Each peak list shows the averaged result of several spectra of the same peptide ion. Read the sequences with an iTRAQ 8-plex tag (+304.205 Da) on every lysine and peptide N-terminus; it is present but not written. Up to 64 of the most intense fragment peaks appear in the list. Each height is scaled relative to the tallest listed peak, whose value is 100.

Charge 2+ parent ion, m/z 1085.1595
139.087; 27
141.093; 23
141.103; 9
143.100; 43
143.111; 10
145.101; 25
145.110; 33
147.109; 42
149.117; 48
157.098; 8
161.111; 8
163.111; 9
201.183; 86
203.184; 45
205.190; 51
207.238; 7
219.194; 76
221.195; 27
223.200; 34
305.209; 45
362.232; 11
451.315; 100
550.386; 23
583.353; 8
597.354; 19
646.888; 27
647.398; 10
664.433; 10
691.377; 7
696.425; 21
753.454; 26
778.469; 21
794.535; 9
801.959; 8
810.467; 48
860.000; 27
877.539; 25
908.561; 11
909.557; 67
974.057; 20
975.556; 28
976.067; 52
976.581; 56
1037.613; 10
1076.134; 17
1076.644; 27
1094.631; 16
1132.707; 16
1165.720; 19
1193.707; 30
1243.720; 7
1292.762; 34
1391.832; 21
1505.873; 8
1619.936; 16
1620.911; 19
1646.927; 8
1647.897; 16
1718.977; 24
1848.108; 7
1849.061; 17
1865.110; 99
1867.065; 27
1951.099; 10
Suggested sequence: GKDQGVVVNNVK (confidence 0.99)
Explained intensity: 43%; From protein: Periplasmic serine endoprotease DegP (degP, P0C0V0); Protein positions: 406-417; Protein's organism: Escherichia coli
Peak identities: {"451.315": "y1", "550.386": "y2", "664.433": "y3", "778.469": "y4", "877.539": "y5", "1132.707": "y8", "362.232": "b1", "794.535": "b2", "909.557": "b3", "1037.613": "b4", "1094.631": "b5", "1193.707": "b6", "597.354": "b6++", "1292.762": "b7", "646.888": "b7++", "1391.832": "b8", "696.425": "b8++", "1505.873": "b9", "753.454": "b9++", "1619.936": "b10", "810.467": "b10++", "1718.977": "b11", "860.000": "b11++", "647.398": "y3-NH3", "1243.720": "y9-NH3", "801.959": "b10-NH3++", "1165.720": "a6", "1076.134": "p-H2O++", "1076.644": "p-NH3++", "157.098": "internal GV", "305.209": "tag ion"}

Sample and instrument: The sample material stems from Escherichia coli. Acquired with HCD fragmentation.